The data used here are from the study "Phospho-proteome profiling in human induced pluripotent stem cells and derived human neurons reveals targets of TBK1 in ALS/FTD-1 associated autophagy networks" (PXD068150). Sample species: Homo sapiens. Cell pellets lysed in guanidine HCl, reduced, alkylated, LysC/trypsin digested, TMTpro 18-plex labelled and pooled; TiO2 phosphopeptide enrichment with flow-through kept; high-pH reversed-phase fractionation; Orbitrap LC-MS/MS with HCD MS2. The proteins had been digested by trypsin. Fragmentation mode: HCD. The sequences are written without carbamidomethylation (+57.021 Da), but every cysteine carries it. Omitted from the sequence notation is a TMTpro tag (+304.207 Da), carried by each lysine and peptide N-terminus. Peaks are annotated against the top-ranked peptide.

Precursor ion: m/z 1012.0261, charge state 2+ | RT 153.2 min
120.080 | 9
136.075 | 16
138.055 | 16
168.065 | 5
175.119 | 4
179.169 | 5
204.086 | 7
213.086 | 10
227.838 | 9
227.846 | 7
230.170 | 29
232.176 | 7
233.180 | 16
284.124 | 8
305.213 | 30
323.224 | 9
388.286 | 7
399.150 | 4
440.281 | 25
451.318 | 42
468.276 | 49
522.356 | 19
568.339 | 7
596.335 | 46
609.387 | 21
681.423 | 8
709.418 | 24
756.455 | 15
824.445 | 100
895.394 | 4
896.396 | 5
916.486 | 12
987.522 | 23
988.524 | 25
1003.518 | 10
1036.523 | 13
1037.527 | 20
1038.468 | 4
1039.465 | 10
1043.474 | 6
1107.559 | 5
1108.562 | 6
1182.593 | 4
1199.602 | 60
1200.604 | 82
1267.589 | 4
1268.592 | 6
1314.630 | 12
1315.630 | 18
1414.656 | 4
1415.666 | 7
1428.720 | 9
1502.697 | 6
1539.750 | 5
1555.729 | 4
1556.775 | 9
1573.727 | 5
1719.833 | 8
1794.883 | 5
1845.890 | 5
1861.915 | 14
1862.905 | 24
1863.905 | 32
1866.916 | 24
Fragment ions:
120.080  imm F
136.075  imm Y
213.086  internal-DP
284.124  internal-PDA
305.213  intact tag
399.150  internal-DPDA
440.281  a1+
451.318  y1+
468.276  b1+
522.356  y2+
568.339  a2+
596.335  b2+
609.387  y3+
681.423  a3+
709.418  b3+
756.455  y4+
824.445  b4+
916.486  y5+
987.522  y6+
988.524  y6+ M+1
1003.518  precursor-NH3++
1036.523  b6+
1107.559  b7+
1108.562  b7+ M+1
1199.602  y8+
1200.604  y8+ M+1
1267.589  b8+
1314.630  y9+
1315.630  y9+ M+1
1414.656  b9+
Shortlist:
1. YQIDPDACFSAK - secure, 99%
Modified residues: only the fixed ones | Calculated mass: 2022.0378 Da | Share of listed intensity explained: 68% | Cleavages seen: 10 of 11 | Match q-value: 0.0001 | Organism: Homo sapiens | Order taken from the database: P5-D6